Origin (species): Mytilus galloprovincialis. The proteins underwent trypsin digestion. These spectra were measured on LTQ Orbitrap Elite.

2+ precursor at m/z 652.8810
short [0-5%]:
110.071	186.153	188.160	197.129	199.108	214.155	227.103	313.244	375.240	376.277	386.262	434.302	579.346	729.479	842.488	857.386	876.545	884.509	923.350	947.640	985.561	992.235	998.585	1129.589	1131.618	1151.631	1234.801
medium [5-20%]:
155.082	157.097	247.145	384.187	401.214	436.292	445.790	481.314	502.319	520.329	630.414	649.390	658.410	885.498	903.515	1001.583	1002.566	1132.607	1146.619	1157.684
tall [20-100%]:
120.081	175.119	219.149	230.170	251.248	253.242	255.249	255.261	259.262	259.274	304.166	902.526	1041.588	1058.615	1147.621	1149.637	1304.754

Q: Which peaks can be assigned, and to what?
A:
m/z 175.119: y1
m/z 401.214: y3
m/z 902.526: y6
m/z 1058.615: y8
m/z 1157.684: y9
m/z 579.346: y9++
m/z 247.145: b2
m/z 304.166: b3
m/z 384.187: y3-NH3
m/z 884.509: y6-H2O
m/z 885.498: y6-NH3
m/z 1041.588: y8-NH3
m/z 219.149: a2
m/z 1304.754: precursor
m/z 502.319: GSK[TMT6plex] internal
m/z 120.081: imm F
m/z 230.170: cleaved tag

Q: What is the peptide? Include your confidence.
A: {"FVGVGSK[TMT6plex]PER": "99%"}